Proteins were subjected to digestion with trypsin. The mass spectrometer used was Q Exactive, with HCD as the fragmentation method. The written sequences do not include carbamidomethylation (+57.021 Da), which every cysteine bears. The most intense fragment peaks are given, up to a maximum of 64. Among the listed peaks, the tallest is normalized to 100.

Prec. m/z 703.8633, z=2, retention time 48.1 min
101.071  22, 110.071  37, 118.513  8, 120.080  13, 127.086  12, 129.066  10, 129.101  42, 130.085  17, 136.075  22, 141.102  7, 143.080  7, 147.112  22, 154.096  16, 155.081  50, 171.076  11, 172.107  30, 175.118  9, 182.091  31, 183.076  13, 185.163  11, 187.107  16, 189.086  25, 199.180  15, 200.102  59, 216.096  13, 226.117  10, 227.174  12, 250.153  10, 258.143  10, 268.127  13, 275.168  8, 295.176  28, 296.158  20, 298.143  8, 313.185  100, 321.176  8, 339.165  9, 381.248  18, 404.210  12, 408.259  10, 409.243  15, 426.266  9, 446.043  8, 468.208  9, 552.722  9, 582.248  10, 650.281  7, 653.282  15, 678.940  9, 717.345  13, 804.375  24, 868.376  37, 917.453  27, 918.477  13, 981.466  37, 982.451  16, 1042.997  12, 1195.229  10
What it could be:
- QALILSQANM[+15.9949]SSK (confidence 99%)
Modified residues: oxidation on M10
Theoretical neutral mass: 1405.7235 Da
Precursor mass error: -8.1 ppm
Share of listed intensity explained: 58%
Backbone bonds with an ion: 9 of 12
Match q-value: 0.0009
Observed mass: 1405.712 Da
Fragment matches: 101.071 -> a_1, 129.101 -> y_1-H2O, 130.085 -> y_1-NH3, 147.112 -> y_1, 172.107 -> a_2, 182.091 -> b_2-H2O, 183.076 -> b_2-NH3, 199.180 -> internal LI-CO, 200.102 -> b_2, 216.096 -> internal SQ, 227.174 -> internal LI, 295.176 -> b_3-H2O, 296.158 -> b_3-NH3, 313.185 -> b_3, 321.176 -> y_3, 404.210 -> y_4-CH4SO, 408.259 -> b_4-H2O, 409.243 -> b_4-NH3, 426.266 -> b_4, 468.208 -> y_4, 582.248 -> y_5, 653.282 -> y_6, 717.345 -> y_7-CH4SO, 804.375 -> y_8-CH4SO, 868.376 -> y_8, 981.466 -> y_9